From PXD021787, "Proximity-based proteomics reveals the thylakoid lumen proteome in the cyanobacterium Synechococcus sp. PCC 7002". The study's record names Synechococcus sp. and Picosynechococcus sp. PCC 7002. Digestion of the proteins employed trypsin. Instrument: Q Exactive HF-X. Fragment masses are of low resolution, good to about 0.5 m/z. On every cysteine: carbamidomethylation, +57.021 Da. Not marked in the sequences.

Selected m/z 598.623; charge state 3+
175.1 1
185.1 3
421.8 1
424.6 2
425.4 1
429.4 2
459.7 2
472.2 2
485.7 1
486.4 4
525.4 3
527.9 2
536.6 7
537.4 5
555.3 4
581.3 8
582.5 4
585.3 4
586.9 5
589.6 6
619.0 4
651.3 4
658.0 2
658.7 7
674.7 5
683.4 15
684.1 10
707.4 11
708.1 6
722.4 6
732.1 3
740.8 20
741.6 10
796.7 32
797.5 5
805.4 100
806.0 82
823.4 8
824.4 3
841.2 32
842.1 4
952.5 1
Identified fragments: 185.1 -> b2+, 486.4 -> b8++, 527.9 -> b9-H2O++, 619.0 -> y10++, 651.3 -> y5+, 683.4 -> y11++, 722.4 -> y6+, 740.8 -> y12++, 805.4 -> y13++, 823.4 -> y7+, 841.2 -> y14++, 952.5 -> y8+
Rank 1: LAEDERQETADFIEK (very high)
Mods: none
Elemental formula: C76H120N20O30
Explained intensity: 46%
Backbone bonds with an ion: 9 of 14
Precursor neutral mass: 1792.847 Da
Order not shown by the fragments: R6-Q7, D11-K15